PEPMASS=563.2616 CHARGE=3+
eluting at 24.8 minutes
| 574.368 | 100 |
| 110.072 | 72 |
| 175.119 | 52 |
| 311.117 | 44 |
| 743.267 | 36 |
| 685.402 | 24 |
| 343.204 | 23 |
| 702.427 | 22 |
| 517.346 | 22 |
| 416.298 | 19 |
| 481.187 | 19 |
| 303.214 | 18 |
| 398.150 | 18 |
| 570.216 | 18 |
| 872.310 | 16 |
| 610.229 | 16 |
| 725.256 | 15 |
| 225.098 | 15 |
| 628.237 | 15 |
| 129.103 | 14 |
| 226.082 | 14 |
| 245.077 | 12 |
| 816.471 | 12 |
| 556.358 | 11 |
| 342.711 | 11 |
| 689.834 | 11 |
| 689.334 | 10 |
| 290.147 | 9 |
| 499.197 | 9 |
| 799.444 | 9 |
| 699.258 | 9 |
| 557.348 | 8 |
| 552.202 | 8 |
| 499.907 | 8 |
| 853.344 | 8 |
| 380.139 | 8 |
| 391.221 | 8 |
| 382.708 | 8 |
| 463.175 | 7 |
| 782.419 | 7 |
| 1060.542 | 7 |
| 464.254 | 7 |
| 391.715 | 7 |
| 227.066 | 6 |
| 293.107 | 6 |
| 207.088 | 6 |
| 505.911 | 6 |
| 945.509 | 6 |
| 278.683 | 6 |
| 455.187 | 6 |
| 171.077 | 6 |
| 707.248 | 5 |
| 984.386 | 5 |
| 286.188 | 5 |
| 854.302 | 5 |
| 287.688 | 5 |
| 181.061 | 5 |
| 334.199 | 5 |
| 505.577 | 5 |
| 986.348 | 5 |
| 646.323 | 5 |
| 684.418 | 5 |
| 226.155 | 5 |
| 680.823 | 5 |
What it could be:
- [Acetyl]-MHSTEDENQGTIKR | 99%
Elemental formula: C67H110N22O27S; Calculated monoisotopic mass: 1686.7631 Da; Intensity explained: 81%; Bonds covered: 13 of 13; Measured neutral mass: 1686.763 Da
Identified fragments:
574.368 → y5
110.072 → imm H
175.119 → y1
311.117 → b2
743.267 → b6
685.402 → y6-NH3
343.204 → y6-NH3++
702.427 → y6
517.346 → y4
416.298 → y3
481.187 → b4-H2O
303.214 → y2
398.150 → b3
872.310 → b7
610.229 → b5-H2O
725.256 → b6-H2O
225.098 → int(HS)
628.237 → b5
245.077 → int(ED)
816.471 → y7
556.358 → y5-H2O
342.711 → y6-H2O++
689.834 → y12++ iso1
689.334 → y12++
499.197 → b4
799.444 → y7-NH3
380.139 → b3-H2O
1060.542 → y9
464.254 → y8-H2O++
227.066 → int(ED-H2O)
293.107 → b2-H2O
207.088 → int(HS-H2O)
505.911 → y13+++ iso1
945.509 → y8
278.683 → y5-H2O++
455.187 → int(HSTE)
286.188 → y2-NH3
854.302 → b7-H2O
287.688 → y5++
505.577 → y13+++
986.348 → b8
684.418 → y6-H2O
680.823 → y12-NH3++

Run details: This one is from Homo sapiens. Fragmentation = HCD.